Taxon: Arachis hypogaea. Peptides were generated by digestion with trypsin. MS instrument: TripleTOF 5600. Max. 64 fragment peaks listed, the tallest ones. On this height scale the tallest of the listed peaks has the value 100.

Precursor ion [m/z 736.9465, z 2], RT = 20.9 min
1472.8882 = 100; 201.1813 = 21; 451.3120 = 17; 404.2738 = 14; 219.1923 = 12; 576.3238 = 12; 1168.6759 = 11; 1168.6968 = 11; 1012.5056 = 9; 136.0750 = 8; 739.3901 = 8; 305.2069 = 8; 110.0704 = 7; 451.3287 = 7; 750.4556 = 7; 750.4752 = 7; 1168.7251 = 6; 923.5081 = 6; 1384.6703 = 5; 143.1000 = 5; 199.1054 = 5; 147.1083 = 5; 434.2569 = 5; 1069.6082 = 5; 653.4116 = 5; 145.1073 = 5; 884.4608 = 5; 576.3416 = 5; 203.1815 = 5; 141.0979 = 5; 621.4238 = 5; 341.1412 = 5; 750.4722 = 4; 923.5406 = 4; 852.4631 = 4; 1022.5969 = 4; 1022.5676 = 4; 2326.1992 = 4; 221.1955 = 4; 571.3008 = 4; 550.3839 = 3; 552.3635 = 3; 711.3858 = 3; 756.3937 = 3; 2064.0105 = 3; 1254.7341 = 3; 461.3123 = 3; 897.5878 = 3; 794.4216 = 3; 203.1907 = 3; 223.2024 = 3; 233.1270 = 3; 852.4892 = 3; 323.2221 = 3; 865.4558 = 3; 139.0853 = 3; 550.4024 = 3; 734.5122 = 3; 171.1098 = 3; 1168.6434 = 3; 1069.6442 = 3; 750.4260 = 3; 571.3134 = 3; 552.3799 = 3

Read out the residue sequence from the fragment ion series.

Taking the precursor at m/z 736.9465 with its charge of 2+, we get a neutral mass of 1471.878 Da.

From the C-terminus, the y series, with water plus one proton (19.018) as its origin:
y1 451.3120: +432.2942 = K(+304.21)
y2 550.3839: +99.0719 = V
y3 621.4238: +71.0399 = A
y4 734.5122: +113.0884 = L/I
y5 897.5878: +163.0756 = Y
From the last y ion up to MH+: 575.30 = an unresolved gap

Series: b; read from: N-terminus; start: a proton (1.007):
b1 404.2738: +403.2665 = V with the terminal +304.21
b3 576.3238: +172.0500 = maybe D + G; order not shown
b4 739.3901: +163.0663 = Y
b5 852.4892: +113.0991 = L/I
b6 923.5081: +71.0189 = A
Going from the last b ion to the whole peptide (MH+ minus water): 531.37 = maybe K(+304.21) + V; order not shown

So far the sequence reads [iTRAQ8plex]-V(172.0500 Da)YLAVK[iTRAQ8plex], with masses in place of the unread parts. L is written for L/I.

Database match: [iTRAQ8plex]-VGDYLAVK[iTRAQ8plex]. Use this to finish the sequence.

- GD: calculated 172.048, observed 172.0500
Total: 1471.886 Da calculated, 1471.878 Da from the precursor.

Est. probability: 99%
Annotation: 136.0750 Imm-Y, 404.2738 b1, 451.3120 y1, 550.3839 y2, 576.3238 b3, 621.4238 y3, 734.5122 y4, 739.3901 b4, 852.4892 b5, 897.5878 y5, 923.5081 b6, 1022.5969 b7, 1069.6082 y7, 1472.8882 p